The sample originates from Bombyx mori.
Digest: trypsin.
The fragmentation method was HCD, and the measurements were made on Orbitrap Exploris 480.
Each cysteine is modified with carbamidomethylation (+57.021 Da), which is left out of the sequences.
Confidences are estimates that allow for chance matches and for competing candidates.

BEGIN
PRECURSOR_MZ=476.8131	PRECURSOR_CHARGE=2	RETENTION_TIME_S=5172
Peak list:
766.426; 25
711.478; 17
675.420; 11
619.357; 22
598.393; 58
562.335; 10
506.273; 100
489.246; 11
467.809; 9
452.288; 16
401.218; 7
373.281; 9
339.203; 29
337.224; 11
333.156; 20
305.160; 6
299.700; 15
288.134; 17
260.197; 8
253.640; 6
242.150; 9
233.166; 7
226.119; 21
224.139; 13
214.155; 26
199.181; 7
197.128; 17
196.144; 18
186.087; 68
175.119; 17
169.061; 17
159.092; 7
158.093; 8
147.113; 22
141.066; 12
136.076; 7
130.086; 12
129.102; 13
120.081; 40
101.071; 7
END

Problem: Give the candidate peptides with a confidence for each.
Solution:
- QIIPQLIK (confidence 99%)

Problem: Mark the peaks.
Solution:
- 101.07: a1
- 129.10: y1-H2O
- 130.09: y1-NH3
- 147.11: y1
- 214.16: a2
- 224.14: b2-H2O
- 242.15: b2
- 260.20: y2
- 299.70: y5²⁺
- 337.22: b3-H2O
- 339.20: int(IPQ)
- 373.28: y3
- 452.29: b4
- 467.81: precursor-H2O²⁺
- 562.34: b5-H2O
- 598.39: y5
- 675.42: b6-H2O
- 711.48: y6
Apparently also in the isolation window: ANFLPSFR [z=2] - y1 175.12, b2 186.09, b3 333.16, y4 506.27, y5 619.36, y6 766.43